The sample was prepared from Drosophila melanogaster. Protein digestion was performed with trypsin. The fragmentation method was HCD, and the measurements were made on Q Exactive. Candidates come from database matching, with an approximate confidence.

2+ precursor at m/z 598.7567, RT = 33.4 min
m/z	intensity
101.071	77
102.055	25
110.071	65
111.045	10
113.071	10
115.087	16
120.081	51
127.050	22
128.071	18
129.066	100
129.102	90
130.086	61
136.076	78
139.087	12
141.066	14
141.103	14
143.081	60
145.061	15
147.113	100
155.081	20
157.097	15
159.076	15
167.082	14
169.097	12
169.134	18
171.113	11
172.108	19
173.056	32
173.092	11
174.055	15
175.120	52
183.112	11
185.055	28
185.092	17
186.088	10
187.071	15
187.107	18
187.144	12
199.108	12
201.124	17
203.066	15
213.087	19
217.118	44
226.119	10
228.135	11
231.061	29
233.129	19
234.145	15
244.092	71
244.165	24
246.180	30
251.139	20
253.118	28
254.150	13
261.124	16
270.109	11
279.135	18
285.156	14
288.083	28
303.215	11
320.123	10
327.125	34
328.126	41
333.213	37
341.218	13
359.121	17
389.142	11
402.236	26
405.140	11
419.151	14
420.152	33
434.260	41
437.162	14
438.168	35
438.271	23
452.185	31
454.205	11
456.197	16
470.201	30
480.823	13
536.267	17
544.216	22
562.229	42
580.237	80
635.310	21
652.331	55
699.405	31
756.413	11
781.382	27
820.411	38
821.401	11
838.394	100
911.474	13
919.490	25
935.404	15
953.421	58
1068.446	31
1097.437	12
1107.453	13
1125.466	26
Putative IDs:
  AGDDGEW[+31.9898]TSVK (confidence 0.90)
Molecular formula: C49H73N13O22; Error: -0.4 ppm; Bond coverage: 9 of 10; From protein: Eukaryotic translation initiation factor 3 subunit A (eIF3a, Q9VN25); Residues: 1128-1138; Measured neutral mass: 1195.499 Da; Stretches of unproven order: G5-E6
Ion assignments: a_2 101.071, E immonium 102.055, b_2 129.066, y_1-H2O 129.102, y_1-NH3 130.086, y_1 147.113, b_3 244.092, y_2 246.180, internal GDD 288.083, y_3 333.213, b_4 359.121, internal GEW[+31.9898] 405.140, y_4 434.260, y_5-NH3 635.310, y_5 652.331, y_7 838.394, y_8-H2O 935.404, y_8 953.421, y_9 1068.446, y_10-H2O 1107.453, y_10 1125.466